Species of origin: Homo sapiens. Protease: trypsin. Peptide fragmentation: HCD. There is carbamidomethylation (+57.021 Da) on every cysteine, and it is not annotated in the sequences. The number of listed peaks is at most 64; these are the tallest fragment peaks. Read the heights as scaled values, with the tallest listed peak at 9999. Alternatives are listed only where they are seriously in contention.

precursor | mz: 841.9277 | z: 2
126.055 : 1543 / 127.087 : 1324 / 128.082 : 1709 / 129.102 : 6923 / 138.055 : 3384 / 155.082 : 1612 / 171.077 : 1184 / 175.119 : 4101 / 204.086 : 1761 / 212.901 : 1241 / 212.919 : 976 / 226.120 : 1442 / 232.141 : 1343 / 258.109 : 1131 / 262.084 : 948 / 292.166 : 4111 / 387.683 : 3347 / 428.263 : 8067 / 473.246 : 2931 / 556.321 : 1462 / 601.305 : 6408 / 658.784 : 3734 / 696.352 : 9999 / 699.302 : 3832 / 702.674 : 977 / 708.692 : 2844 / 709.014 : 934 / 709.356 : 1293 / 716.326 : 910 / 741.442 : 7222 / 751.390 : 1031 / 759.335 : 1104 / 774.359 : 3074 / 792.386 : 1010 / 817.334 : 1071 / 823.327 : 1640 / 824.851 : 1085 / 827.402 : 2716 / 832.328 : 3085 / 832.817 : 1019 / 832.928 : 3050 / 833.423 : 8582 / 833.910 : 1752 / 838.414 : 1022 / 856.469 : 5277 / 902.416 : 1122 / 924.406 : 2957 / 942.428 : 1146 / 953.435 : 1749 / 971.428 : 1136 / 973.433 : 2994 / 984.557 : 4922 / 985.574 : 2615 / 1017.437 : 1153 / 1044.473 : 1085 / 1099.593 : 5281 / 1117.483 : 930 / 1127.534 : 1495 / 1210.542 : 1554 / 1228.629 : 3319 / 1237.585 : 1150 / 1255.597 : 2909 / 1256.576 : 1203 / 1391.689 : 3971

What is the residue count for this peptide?
Residue count: 14.

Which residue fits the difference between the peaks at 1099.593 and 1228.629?
Observed difference: 129.036. Matching residue: glutamate (E). Residue mass: 129.043.

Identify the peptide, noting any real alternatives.
YKYEDKN[Deamidated]GKQPVGR (very strong)

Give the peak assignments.
175.12,y1
226.12,int(QP)
232.14,y2
292.17,b2
428.26,y4
556.32,y5
696.35,y12^2+
699.30,b5
741.44,y7
751.39,y13-H2O^2+
827.40,b6
832.93,precursor-H2O^2+
833.42,precursor-NH3^2+
856.47,y8
924.41,b7-H2O
942.43,b7
984.56,y9
1099.59,y10
1127.53,b9
1228.63,y11
1237.59,b10-H2O
1255.60,b10
1391.69,y12

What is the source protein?
Aldo-keto reductase family 7 member A3 (AKR7A3, O95154), residues 209 to 222.

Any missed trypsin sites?
Yes, 3; the enzyme did not cut after K2, K6 and K9.